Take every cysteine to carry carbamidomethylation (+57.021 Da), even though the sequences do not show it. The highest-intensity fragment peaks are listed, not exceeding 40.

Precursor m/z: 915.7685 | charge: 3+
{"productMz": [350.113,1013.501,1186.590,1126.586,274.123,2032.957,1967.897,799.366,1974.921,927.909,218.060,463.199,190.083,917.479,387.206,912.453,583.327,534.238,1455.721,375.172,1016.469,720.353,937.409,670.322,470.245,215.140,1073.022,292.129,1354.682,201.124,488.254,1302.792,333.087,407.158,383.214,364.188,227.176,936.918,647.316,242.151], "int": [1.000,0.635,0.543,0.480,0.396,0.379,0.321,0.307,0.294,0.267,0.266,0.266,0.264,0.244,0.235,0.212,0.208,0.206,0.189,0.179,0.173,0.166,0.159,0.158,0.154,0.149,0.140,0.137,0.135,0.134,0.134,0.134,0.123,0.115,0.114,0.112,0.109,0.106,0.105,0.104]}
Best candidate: SLYQDIQDDTKGDYETILLALCGN 0.90
Modified residues: only the fixed ones; Elemental formula: C118H185N29O44S; Precursor mass error: -0.5 ppm; Explained intensity: 33%; Bond coverage: 9 of 23; Organism: Danio rerio; Measured neutral mass: 2744.284 Da
Explained peaks:
350.113 → y3
1967.897 → b17-H2O
927.909 → b16-H2O^2
463.199 → y4
190.083 → y2
534.238 → y5
720.353 → b6
201.124 → b2
333.087 → y3-NH3
407.158 → internal-YQD
364.188 → b3
936.918 → b16^2
647.316 → y6

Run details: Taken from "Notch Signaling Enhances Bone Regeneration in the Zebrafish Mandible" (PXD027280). Sample species: Danio rerio. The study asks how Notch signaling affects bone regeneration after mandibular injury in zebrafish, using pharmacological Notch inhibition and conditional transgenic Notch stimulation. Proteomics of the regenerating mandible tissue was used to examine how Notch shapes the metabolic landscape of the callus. The digest was prepared with trypsin. Analysis was carried out on Q Exactive HF. Fragment m/z values are singly charged equivalents where a charge could be assigned, and as recorded otherwise.